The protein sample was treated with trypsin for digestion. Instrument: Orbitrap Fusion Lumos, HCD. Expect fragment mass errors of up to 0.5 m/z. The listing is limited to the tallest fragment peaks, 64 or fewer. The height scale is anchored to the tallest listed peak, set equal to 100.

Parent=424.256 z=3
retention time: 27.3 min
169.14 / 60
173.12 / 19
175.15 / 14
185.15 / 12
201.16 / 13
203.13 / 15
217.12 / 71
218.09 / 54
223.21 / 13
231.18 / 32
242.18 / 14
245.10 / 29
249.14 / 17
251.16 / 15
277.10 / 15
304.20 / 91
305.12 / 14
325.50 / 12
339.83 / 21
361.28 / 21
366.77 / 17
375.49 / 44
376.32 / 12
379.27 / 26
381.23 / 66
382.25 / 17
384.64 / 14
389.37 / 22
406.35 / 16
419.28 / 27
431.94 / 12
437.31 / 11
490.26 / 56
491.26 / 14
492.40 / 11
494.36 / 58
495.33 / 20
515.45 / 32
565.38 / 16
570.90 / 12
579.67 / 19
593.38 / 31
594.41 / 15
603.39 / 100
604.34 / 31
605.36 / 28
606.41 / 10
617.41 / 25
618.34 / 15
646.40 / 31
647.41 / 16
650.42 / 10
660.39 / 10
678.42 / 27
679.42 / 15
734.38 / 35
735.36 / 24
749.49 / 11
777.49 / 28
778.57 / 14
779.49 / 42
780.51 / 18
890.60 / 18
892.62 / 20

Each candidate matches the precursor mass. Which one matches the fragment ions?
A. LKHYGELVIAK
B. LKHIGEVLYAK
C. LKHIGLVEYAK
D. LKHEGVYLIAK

Final answer: B, LKHIGEVLYAK.

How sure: 0.99
Explained peaks: 381.23 -> y3, 494.36 -> y4, 779.49 -> y7, 515.45 -> y9++, 593.38 -> y5, 777.49 -> b7, 678.42 -> b6, 379.27 -> b3, 389.37 -> b7++, 339.83 -> b6++, 361.28 -> b3-H2O, 495.33 -> y4 isotope, 892.62 -> y8, 579.67 -> y10++, 890.60 -> b8, 780.51 -> y7 isotope, 382.25 -> y3 isotope, 679.42 -> b6 isotope, 594.41 -> y5 isotope, 242.18 -> b2, 778.57 -> b7 isotope, 201.16 -> y2-NH3, 660.39 -> b6-H2O